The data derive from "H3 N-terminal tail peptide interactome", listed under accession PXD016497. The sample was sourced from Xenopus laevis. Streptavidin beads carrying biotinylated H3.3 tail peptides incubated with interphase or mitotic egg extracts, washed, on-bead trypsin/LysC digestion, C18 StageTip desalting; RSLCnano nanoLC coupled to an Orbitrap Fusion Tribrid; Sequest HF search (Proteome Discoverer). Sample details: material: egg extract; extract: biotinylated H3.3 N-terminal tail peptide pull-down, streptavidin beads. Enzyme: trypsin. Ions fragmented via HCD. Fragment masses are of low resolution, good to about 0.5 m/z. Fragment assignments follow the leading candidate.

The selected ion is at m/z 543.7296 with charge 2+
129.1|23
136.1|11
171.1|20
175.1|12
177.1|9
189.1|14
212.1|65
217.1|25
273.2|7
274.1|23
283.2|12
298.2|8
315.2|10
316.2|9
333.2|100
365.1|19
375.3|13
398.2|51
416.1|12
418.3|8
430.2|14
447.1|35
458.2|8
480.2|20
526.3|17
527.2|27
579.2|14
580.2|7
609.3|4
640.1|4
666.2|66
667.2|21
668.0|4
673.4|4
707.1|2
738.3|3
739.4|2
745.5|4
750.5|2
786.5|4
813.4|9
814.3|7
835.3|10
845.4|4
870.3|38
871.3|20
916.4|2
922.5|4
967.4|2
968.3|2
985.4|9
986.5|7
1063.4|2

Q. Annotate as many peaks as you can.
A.
175.1,y(1)
365.1,y(3)
480.2,y(4)
579.2,y(5)
666.2,y(6)
813.4,y(7)
870.3,y(8)
985.4,y(9)
217.1,b(2)
274.1,b(3)
398.2,y(7)-H2O²⁺
967.4,y(9)-H2O
968.3,y(9)-NH3
189.1,a(2)
580.2,y(5)+i
667.2,y(6)+i
871.3,y(8)+i

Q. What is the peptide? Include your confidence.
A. TDGFSVDSCR - 0.99

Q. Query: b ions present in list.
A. b2 and b3.